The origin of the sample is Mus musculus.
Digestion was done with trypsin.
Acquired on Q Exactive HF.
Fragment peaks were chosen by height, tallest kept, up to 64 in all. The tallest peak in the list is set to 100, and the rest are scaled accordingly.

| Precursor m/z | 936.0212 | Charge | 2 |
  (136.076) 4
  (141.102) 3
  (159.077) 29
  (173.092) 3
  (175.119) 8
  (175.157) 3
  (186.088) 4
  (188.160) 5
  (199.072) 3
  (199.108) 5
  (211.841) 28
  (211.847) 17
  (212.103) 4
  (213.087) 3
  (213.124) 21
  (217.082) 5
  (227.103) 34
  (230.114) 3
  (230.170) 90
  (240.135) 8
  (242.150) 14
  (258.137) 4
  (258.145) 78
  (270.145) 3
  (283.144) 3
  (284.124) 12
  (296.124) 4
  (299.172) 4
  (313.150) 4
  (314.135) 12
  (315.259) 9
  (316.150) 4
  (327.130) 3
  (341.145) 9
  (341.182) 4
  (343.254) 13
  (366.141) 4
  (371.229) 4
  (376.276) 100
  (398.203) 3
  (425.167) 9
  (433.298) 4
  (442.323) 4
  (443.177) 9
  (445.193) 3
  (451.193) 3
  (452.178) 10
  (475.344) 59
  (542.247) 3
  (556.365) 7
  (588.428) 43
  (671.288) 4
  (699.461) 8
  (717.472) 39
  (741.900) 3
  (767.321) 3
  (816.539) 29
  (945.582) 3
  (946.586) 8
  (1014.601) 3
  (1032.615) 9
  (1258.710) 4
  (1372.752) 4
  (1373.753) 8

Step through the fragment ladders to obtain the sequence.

For precursor m/z 936.0212 and charge 2+: neutral mass 1870.028 Da.

We read the y series from the C-terminus, starting from water plus a proton (19.018):
y1 376.276: +357.258 = K(+229.16)
y2 475.344: +99.068 = V
y3 588.428: +113.084 = L/I
y4 717.472: +129.044 = E
y5 816.539: +99.067 = V
y6 945.582: +129.043 = E
y7 1032.615: +87.033 = S
y9 1258.710: +226.095 = a gap that may be E + P (this step gives no order)
y? 1372.752: +114.042 = possibly N, or G + G
Step from the last y ion to MH+: 498.28 = an unresolved gap

Starting from a proton (1.007), the b series reads from the N-terminus:
b2 159.077: +158.070 = a gap that may be A + S, or G + T (this step gives no order)
b3 258.145: +99.068 = V
b4 371.229: +113.084 = L/I

Joining the ladders at b 371.229 and y 1372.752: 128.06 = Q

Combined: {158.070}VLQ{114.042}{226.095}SEVELVK[TMT6plex]. These steps give only the mass of each gap. Leu and Ile weigh the same, so both are written L.

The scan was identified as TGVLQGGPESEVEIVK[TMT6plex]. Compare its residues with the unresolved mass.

The gap of 158.070 is TG, calculated 158.069.
The gap of 114.042 is GG, calculated 114.043.
The gap of 226.095 is PE, calculated 226.095.
The whole peptide comes to 1870.025 Da, against 1870.028 measured.

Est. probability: 99%
Marked peaks:
159.077 → b2
186.088 → int(QG)
199.072 → int(ES-H2O)
199.108 → int(PE-CO)
212.103 → int(GGP)
217.082 → int(ES)
227.103 → int(PE)
230.170 → whole tag
240.135 → b3-H2O
242.150 → int(LQ)
258.145 → b3
284.124 → int(GPE)
296.124 → int(PES-H2O)
299.172 → int(LQG)
314.135 → int(PES)
316.150 → int(SEV)
341.145 → int(GGPE)
371.229 → b4
376.276 → y1
443.177 → int(PESE)
445.193 → int(ESEV)
475.344 → y2
542.247 → int(PESEV)
588.428 → y3
671.288 → int(PESEVE)
699.461 → y4-H2O
717.472 → y4
741.900 → y12-H2O++
816.539 → y5
945.582 → y6
1014.601 → y7-H2O
1032.615 → y7
1258.710 → y9
1372.752 → y11